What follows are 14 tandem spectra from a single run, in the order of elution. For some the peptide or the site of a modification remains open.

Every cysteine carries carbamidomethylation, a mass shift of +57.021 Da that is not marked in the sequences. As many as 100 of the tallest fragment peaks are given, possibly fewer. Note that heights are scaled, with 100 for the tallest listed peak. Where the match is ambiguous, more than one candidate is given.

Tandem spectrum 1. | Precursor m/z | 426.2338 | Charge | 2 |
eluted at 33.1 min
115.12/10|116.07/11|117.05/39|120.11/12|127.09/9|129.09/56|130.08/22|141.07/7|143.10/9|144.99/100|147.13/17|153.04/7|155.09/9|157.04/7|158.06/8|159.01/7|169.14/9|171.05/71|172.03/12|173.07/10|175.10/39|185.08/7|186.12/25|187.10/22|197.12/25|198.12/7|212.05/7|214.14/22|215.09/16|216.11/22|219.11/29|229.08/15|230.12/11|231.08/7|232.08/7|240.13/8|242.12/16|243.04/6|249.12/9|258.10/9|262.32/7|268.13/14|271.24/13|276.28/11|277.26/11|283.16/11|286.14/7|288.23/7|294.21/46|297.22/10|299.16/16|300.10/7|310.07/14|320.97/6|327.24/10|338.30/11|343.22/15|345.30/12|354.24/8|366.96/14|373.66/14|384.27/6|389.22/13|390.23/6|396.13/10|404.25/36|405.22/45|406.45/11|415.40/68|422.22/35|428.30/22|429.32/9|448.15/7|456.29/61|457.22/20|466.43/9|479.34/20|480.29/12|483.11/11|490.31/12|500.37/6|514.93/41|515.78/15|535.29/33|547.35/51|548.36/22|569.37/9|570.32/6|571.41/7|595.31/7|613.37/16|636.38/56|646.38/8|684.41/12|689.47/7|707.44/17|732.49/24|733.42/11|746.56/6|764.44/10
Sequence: SGATIQFK
Confidence in the match: 95%
Modifications: none
Chemical formula: C38H62N10O12
Explained intensity: 32%
Backbone bonds with an ion: 7 of 7
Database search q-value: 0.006
Peaks accounted for: y1 = 147.13, y2 = 294.21, y3 = 422.22, y4 = 535.29, y5 = 636.38, y6 = 707.44, y6++ = 354.24, y7 = 764.44, b2 = 144.99, b3 = 216.11, y1-H2O = 129.09, y3-H2O = 404.25, y3-NH3 = 405.22, y6-H2O = 689.47, b2-H2O = 127.09, b4-H2O = 299.16, a2 = 117.05, F immonium = 120.11

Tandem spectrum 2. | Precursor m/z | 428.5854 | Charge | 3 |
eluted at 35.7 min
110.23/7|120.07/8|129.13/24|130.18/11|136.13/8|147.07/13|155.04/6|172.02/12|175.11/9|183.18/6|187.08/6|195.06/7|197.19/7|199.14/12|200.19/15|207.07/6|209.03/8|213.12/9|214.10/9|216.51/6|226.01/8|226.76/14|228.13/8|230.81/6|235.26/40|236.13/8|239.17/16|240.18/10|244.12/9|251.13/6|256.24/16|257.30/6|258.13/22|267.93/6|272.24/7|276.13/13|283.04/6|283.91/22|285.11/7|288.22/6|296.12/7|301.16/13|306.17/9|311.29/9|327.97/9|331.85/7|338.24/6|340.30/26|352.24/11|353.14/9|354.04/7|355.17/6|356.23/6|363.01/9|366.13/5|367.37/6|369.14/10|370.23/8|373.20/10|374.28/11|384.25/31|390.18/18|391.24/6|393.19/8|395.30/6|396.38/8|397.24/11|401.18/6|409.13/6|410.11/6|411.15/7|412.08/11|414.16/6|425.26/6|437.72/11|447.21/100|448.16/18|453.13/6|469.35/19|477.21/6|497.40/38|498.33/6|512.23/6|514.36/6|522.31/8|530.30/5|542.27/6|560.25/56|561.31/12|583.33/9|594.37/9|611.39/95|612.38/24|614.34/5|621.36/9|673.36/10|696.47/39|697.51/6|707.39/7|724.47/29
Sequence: VRQINIIGNEK
Confidence in the match: 99%
Modifications: none
Chemical formula: C55H98N18O17
Explained intensity: 44%
Backbone bonds with an ion: 9 of 10
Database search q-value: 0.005
Peaks accounted for: y1 = 147.07, y2 = 276.13, y3 = 390.18, y4 = 447.21, y5 = 560.25, y6 = 673.36, b2 = 256.24, b3 = 384.25, b4 = 497.40, b5 = 611.39, b5++ = 306.17, b6 = 724.47, b6++ = 363.01, y2-H2O = 258.13, y3-NH3 = 373.20, b2-NH3 = 239.17, a4 = 469.35, y3 M+1 = 391.24, y4 M+1 = 448.16, b4 M+1 = 498.33, y5 M+1 = 561.31, b5 M+1 = 612.38

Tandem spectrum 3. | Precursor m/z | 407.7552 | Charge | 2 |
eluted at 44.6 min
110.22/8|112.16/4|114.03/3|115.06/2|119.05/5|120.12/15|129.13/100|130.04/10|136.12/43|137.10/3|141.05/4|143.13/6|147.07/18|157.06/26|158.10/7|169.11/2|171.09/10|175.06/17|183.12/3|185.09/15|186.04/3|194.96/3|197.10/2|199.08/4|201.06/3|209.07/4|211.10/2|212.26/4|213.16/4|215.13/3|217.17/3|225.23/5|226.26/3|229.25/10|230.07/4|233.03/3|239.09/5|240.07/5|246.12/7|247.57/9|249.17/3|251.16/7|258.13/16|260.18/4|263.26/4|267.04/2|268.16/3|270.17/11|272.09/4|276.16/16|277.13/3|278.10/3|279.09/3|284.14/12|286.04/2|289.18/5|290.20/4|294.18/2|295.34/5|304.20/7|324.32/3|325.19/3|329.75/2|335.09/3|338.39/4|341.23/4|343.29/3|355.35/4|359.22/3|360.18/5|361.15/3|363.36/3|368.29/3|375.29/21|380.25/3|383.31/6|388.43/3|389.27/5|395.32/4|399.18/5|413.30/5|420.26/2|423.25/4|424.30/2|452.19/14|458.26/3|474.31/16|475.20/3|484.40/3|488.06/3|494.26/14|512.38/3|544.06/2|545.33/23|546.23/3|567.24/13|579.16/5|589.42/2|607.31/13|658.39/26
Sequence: GVLAVVEK
Confidence in the match: 90%
Modifications: none
Chemical formula: C37H67N9O11
Explained intensity: 38%
Backbone bonds with an ion: 6 of 7
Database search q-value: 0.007
Peaks accounted for: y1 = 147.07, y2 = 276.16, y3 = 375.29, y4 = 474.31, y5 = 545.33, y6 = 658.39, b2 = 157.06, b3 = 270.17, b4 = 341.23, y2-H2O = 258.13, a2 = 129.13, y4 M+1 = 475.20, y5 M+1 = 546.23

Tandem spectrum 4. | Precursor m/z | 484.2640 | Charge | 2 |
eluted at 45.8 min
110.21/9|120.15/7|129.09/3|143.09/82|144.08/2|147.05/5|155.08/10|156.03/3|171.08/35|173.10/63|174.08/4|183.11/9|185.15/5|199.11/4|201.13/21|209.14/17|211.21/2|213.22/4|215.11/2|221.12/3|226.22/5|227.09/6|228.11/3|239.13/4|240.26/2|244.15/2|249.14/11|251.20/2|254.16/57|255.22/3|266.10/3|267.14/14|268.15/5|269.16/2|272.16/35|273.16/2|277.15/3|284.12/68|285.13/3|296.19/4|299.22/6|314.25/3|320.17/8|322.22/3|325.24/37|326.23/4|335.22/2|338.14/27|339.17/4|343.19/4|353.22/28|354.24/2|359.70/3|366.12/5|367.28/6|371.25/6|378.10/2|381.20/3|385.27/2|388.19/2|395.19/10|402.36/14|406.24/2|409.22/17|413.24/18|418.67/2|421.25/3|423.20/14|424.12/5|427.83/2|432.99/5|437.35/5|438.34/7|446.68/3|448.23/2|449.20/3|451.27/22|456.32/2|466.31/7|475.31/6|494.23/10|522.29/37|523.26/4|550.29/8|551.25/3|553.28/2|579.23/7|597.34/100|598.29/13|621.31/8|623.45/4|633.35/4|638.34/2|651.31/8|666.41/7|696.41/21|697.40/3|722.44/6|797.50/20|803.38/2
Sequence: GLTVLAEHAG
Confidence in the match: 95%
Modifications: none
Chemical formula: C42H70N12O14
Explained intensity: 49%
Backbone bonds with an ion: 6 of 9
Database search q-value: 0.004
Peaks accounted for: y2 = 147.05, y3 = 284.12, y4 = 413.24, y6 = 597.34, y7 = 696.41, y8 = 797.50, b2 = 171.08, b3 = 272.16, b4 = 371.25, y2-H2O = 129.09, y3-NH3 = 267.14, y4-H2O = 395.19, b3-H2O = 254.16, b4-H2O = 353.22, b7-H2O = 666.41, b8-H2O = 803.38, a2 = 143.09, a3 = 244.15, H immonium = 110.21, b4-H2O M+1 = 354.24, y6 M+1 = 598.29, y7 M+1 = 697.40

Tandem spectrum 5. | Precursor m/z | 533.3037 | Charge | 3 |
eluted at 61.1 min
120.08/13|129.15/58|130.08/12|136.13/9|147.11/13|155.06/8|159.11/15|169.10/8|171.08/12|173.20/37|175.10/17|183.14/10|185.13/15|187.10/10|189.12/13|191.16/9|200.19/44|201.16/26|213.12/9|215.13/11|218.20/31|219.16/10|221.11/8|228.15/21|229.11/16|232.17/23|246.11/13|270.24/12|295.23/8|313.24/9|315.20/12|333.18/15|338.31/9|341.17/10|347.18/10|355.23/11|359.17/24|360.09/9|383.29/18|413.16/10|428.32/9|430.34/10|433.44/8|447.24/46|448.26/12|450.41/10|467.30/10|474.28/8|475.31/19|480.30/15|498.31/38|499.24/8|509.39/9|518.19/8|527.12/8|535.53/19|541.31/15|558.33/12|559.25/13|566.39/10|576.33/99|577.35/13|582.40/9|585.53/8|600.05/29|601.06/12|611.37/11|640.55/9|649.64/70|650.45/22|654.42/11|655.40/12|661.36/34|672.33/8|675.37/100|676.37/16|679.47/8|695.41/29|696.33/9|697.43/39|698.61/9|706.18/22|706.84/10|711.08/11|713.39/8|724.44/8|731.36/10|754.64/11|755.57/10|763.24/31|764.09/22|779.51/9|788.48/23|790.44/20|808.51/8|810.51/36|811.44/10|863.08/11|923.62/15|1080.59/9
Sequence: AKPATLDILVENTGR
Confidence in the match: 99%
Modifications: none
Chemical formula: C69H120N20O23
Explained intensity: 33%
Backbone bonds with an ion: 10 of 14
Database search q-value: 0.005
Peaks accounted for: y1 = 175.10, y2 = 232.17, y3 = 333.18, y4 = 447.24, y5 = 576.33, y6 = 675.37, y7 = 788.48, b2 = 200.19, b6 = 582.40, b7 = 697.43, b8 = 810.51, b9 = 923.62, y3-H2O = 315.20, y5-H2O = 558.33, y5-NH3 = 559.25, b2-NH3 = 183.14, y4 M+1 = 448.26, y5 M+1 = 577.35, y6 M+1 = 676.37, b7 M+1 = 698.61, b8 M+1 = 811.44

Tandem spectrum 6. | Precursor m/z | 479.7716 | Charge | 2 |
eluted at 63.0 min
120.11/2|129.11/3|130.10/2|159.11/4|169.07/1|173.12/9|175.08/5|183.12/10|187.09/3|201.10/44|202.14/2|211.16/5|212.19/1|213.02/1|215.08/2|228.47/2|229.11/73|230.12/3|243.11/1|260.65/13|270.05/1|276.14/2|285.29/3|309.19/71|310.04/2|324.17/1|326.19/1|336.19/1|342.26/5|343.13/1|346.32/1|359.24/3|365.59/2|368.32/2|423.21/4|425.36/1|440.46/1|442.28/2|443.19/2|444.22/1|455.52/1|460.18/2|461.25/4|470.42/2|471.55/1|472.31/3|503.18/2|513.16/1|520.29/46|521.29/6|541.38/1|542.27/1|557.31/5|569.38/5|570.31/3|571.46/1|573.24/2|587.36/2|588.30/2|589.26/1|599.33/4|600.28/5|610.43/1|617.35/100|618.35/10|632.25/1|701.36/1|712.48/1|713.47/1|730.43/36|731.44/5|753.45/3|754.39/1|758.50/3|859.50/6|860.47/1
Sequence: VELPPFTR
Confidence in the match: 99%
Modifications: none
Chemical formula: C45H71N11O12
Explained intensity: 78%
Backbone bonds with an ion: 6 of 7
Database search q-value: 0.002
Peaks accounted for: y1 = 175.08, y3 = 423.21, y4 = 520.29, y4++ = 260.65, y5 = 617.35, y5++ = 309.19, y6 = 730.43, y7 = 859.50, b2 = 229.11, b3 = 342.26, y4-NH3 = 503.18, y5-H2O = 599.33, y5-NH3 = 600.28, b2-H2O = 211.16, a2 = 201.10, F immonium = 120.11, y4 M+1 = 521.29, y5 M+1 = 618.35, y6 M+1 = 731.44, y7 M+1 = 860.47

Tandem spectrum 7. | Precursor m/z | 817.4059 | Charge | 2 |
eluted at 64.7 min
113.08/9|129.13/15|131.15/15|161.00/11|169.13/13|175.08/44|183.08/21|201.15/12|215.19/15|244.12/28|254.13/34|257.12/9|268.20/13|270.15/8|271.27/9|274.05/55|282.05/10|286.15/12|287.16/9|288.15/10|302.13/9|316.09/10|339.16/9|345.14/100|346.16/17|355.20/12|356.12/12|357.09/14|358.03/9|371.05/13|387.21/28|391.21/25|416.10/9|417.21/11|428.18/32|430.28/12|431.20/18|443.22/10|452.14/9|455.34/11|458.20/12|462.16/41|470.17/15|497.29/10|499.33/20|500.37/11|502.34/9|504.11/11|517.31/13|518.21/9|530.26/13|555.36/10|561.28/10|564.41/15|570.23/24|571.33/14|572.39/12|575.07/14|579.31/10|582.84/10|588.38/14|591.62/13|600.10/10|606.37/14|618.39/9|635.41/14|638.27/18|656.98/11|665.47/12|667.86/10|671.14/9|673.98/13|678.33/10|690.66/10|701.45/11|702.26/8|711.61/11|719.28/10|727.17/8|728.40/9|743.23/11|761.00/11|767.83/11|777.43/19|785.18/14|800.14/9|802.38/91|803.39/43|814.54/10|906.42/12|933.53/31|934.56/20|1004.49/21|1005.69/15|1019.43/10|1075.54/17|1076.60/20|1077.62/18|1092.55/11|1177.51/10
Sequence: ICAITAAMPSGTGLDR
Confidence in the match: 99%
Modifications: only the fixed ones
Chemical formula: C67H116N20O23S2
Explained intensity: 31%
Backbone bonds with an ion: 11 of 15
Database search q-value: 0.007
Peaks accounted for: y1 = 175.08, y5 = 561.28, y6 = 618.39, y8 = 802.38, y9 = 933.53, y10 = 1004.49, y11 = 1075.54, y15++ = 761.00, b2 = 274.05, b3 = 345.14, b4 = 458.20, b7 = 701.45, y4-NH3 = 443.22, a4 = 430.28, y8 M+1 = 803.39, y9 M+1 = 934.56, y10 M+1 = 1005.69

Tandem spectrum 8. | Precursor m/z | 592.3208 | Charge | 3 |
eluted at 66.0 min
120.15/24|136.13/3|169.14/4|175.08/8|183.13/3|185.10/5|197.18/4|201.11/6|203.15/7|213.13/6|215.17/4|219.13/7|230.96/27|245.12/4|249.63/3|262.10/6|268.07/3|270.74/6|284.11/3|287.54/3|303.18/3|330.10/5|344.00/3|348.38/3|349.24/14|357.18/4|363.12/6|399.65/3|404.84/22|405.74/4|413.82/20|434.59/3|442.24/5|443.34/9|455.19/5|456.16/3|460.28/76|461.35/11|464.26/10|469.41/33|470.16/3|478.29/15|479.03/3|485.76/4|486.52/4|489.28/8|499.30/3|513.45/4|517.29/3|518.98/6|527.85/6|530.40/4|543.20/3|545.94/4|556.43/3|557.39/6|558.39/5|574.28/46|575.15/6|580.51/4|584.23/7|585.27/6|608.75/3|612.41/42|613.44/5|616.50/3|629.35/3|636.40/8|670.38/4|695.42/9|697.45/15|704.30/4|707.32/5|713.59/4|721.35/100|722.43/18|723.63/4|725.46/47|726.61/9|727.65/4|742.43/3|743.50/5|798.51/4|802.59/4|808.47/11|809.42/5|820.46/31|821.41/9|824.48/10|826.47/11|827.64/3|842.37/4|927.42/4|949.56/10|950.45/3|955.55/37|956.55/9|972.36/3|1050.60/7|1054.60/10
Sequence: no confident match

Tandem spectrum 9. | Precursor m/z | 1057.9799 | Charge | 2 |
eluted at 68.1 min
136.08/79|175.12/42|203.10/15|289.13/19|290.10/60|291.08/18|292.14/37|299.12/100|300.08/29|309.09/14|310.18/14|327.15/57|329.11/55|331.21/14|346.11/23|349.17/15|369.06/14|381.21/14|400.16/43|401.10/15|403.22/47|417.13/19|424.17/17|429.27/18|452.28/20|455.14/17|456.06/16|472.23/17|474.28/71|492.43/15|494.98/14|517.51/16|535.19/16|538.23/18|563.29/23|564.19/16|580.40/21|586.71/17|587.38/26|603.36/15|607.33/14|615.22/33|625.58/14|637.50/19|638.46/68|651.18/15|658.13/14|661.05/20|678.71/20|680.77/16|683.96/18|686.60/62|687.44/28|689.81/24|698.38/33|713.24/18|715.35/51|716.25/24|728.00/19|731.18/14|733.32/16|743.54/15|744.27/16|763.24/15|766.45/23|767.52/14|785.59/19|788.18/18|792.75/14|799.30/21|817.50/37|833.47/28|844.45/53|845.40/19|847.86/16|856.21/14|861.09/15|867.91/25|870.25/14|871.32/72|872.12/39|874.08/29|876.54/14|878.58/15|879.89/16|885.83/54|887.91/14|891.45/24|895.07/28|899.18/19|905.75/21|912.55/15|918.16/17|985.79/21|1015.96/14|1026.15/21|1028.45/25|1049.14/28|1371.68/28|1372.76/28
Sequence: no confident match

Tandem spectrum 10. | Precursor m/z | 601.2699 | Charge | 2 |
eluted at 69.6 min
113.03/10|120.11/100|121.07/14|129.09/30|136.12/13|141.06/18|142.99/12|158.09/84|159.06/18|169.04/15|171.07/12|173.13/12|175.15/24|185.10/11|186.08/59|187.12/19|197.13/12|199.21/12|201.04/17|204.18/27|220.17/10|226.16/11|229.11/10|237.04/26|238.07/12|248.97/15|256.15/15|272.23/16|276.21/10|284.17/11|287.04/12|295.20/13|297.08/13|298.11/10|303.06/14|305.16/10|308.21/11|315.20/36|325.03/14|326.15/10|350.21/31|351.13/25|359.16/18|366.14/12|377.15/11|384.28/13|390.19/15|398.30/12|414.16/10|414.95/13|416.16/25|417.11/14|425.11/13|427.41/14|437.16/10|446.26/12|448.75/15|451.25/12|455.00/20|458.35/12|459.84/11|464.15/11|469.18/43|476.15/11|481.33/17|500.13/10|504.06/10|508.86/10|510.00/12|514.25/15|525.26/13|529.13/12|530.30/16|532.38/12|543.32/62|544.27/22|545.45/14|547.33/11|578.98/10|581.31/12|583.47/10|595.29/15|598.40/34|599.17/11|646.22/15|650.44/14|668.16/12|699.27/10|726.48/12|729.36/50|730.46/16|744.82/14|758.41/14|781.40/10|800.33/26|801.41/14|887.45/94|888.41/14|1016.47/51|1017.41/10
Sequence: NAESAMEFFR
Confidence in the match: 99%
Modifications: none
Chemical formula: C52H76N14O17S
Explained intensity: 39%
Backbone bonds with an ion: 7 of 9
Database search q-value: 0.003
Peaks accounted for: y1 = 175.15, y3 = 469.18, y4 = 598.40, y5 = 729.36, y6 = 800.33, y7 = 887.45, y8 = 1016.47, y8++ = 508.86, b2 = 186.08, b3 = 315.20, y2-NH3 = 305.16, y3-H2O = 451.25, y4-NH3 = 581.31, b2-NH3 = 169.04, b3-H2O = 297.08, a2 = 158.09, F immonium = 120.11, y5 M+1 = 730.46, y6 M+1 = 801.41, y7 M+1 = 888.41, y8 M+1 = 1017.41

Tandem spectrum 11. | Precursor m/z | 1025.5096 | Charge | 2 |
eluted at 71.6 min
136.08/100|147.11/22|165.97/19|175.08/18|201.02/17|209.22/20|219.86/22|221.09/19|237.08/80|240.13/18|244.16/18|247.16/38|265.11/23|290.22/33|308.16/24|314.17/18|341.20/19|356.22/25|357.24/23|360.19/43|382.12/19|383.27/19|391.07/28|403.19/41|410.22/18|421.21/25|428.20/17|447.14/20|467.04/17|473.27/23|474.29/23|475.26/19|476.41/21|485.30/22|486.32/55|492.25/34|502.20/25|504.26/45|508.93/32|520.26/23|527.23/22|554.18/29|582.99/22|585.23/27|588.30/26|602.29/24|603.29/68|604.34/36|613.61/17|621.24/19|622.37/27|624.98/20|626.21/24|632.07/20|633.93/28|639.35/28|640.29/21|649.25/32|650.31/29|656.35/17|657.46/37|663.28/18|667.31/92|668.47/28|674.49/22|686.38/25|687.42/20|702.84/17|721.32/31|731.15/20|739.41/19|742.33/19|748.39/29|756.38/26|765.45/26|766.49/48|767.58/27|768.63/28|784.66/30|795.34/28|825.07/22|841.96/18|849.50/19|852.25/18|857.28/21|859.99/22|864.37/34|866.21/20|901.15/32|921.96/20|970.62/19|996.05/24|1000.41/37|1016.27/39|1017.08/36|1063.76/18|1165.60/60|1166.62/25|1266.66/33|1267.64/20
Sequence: YTYGSLVTPTTTYEINAR
Confidence in the match: 99%
Modifications: none
Chemical formula: C92H140N22O31
Explained intensity: 28%
Backbone bonds with an ion: 10 of 17
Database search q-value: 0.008
Peaks accounted for: y1 = 175.08, y3 = 360.19, y4 = 473.27, y5 = 602.29, y6 = 765.45, y10 = 1165.60, y11 = 1266.66, y11++ = 633.93, b2 = 265.11, b3 = 428.20, b4 = 485.30, y6-NH3 = 748.39, b2-H2O = 247.16, b3-H2O = 410.22, b5-H2O = 554.18, b6-H2O = 667.31, b7-H2O = 766.49, a2 = 237.08, a7 = 756.38, parent-H2O++ = 1016.27, b6-H2O M+1 = 668.47, b7-H2O M+1 = 767.58

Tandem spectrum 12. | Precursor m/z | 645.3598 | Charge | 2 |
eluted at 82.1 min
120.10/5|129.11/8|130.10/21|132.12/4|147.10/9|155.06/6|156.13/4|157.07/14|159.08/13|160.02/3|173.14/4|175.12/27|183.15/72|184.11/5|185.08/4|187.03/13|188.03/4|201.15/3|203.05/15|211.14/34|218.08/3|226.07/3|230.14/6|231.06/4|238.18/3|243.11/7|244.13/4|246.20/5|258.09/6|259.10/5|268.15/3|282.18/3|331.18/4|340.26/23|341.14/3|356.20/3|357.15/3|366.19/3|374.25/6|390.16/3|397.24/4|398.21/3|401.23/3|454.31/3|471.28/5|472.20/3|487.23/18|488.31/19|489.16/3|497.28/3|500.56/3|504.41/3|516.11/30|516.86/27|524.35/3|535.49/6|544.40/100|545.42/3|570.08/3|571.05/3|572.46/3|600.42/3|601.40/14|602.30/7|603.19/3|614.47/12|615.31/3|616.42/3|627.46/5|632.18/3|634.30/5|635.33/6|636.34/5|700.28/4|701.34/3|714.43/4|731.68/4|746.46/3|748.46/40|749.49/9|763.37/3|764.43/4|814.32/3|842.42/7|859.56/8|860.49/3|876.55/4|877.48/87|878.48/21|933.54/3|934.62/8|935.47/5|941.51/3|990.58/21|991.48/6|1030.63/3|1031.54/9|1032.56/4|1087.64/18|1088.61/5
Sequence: TTPIEFINQVK
Confidence in the match: 99%
Modifications: none
Chemical formula: C59H96N14O18
Explained intensity: 48%
Backbone bonds with an ion: 9 of 10
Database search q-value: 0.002
Peaks accounted for: y1 = 147.10, y2 = 246.20, y3 = 374.25, y4 = 488.31, y5 = 601.40, y6 = 748.46, y7 = 877.48, y8 = 990.58, y9 = 1087.64, y9++ = 544.40, b2 = 203.05, y1-H2O = 129.11, y1-NH3 = 130.10, y3-H2O = 356.20, y4-NH3 = 471.28, y7-H2O = 859.56, b3-H2O = 282.18, b5-H2O = 524.35, a2 = 175.12, F immonium = 120.10, y4 M+1 = 489.16, y5 M+1 = 602.30, y6 M+1 = 749.49, y7 M+1 = 878.48, y8 M+1 = 991.48, y9 M+1 = 1088.61

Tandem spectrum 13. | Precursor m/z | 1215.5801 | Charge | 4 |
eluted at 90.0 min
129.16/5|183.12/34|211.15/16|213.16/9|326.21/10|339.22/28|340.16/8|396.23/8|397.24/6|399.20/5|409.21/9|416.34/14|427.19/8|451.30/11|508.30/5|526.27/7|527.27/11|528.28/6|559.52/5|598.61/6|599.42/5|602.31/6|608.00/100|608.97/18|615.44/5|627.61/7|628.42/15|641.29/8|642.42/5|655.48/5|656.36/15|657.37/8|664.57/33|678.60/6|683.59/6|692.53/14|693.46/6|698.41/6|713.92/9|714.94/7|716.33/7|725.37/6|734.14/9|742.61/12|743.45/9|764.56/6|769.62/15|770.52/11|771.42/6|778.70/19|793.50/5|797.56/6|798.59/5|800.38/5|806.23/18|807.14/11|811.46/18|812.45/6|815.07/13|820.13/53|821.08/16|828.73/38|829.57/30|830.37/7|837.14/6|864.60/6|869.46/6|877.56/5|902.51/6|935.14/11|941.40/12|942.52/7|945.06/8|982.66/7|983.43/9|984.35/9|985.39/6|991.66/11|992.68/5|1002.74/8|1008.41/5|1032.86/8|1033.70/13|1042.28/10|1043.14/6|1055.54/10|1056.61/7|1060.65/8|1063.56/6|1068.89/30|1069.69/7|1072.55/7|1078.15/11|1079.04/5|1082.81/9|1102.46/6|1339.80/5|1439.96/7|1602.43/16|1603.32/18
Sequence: unassigned

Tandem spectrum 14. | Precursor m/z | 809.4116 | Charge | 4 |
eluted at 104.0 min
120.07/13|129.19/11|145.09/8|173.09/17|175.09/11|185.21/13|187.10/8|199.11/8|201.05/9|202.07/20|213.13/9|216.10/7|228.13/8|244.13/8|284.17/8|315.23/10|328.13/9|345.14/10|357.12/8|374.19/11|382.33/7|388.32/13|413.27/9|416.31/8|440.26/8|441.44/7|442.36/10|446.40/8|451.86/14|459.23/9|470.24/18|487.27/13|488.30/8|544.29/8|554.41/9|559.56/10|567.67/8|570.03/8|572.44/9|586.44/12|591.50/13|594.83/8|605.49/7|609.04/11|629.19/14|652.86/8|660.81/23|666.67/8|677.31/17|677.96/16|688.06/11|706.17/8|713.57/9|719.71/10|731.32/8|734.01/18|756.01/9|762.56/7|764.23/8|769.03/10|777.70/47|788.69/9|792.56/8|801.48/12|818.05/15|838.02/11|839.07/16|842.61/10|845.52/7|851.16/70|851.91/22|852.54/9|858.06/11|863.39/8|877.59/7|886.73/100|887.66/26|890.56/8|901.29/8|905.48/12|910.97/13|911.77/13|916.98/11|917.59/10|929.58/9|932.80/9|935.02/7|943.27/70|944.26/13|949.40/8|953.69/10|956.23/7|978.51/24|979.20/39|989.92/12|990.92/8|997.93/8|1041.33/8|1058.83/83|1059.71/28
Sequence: ATSNICTNSGLCALAFSIHMTLLGEAGLRR
Confidence in the match: 98%
Modifications: only the fixed ones
Chemical formula: C136H228N42O43S3
Explained intensity: 39%
Backbone bonds with an ion: 12 of 29
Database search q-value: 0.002
Peaks accounted for: y1 = 175.09, y5 = 572.44, y11++ = 609.04, y14++ = 777.70, y15++ = 851.16, y16++ = 886.73, y17++ = 943.27, y19++ = 1058.83, y19+++ = 706.17, b2 = 173.09, b4 = 374.19, b5 = 487.27, b9 = 949.40, y16-H2O++ = 877.59, b4-NH3 = 357.12, b5-NH3 = 470.24, b7-NH3 = 731.32, a2 = 145.09, b6-H2O or y17+++ = 629.19, y18++ or a10 = 978.51, F immonium = 120.07

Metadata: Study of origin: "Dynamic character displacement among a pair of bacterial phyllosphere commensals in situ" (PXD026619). Organisms in this study: Rhizobium sp. Leaf68 and Sphingomonas sp. Leaf257. Proteins were cut into peptides with trypsin. Fragmentation: HCD; instrument: Orbitrap Fusion. Expect fragment mass errors of up to 0.5 m/z.